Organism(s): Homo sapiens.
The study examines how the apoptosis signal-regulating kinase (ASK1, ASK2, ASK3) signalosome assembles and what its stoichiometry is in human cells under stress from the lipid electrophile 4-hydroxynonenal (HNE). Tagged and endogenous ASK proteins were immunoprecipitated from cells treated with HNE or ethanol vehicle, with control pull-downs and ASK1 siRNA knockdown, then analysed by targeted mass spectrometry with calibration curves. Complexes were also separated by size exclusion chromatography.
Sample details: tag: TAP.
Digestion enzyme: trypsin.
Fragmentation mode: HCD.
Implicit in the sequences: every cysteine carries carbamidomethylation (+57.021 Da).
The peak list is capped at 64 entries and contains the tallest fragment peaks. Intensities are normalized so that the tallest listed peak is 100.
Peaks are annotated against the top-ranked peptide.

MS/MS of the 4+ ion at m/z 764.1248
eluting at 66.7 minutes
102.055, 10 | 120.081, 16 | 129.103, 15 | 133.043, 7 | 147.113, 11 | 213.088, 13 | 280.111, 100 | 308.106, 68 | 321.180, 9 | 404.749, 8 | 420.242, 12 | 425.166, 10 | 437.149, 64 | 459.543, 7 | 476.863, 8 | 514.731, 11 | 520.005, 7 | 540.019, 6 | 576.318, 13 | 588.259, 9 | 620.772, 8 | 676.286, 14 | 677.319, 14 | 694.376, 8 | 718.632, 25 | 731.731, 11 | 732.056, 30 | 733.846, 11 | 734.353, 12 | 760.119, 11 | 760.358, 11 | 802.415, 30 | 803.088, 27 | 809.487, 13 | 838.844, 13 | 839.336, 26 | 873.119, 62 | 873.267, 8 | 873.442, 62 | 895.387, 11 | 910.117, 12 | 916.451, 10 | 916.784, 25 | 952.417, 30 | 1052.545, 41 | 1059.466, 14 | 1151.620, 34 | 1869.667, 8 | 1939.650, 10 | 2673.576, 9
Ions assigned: {"147.113": "y_1", "321.180": "y_3", "420.242": "y_4", "404.749": "y_7++", "1052.545": "y_9", "1151.620": "y_10", "576.318": "y_10++", "731.731": "y_19+++", "802.415": "y_21+++", "873.119": "y_23+++", "308.106": "b_2", "437.149": "b_3", "838.844": "b_14++", "895.387": "b_15++", "129.103": "y_1-H2O", "133.043": "a_1", "280.111": "a_2", "213.088": "internal PD", "425.166": "internal PDPD", "102.055": "Imm-E", "120.081": "Imm-F"}
Possible peptides:
* CFEPDPDKRACANDLLVDEFLKVSSK - 90%
Modifications: only the fixed ones
Chemical formula: C132H209N35O44S2
Calculated monoisotopic mass: 3052.4634 Da
Error: +2.2 ppm
Protein: Mitogen-activated protein kinase kinase kinase 5 (MAP3K5, Q99683)
Species: Homo sapiens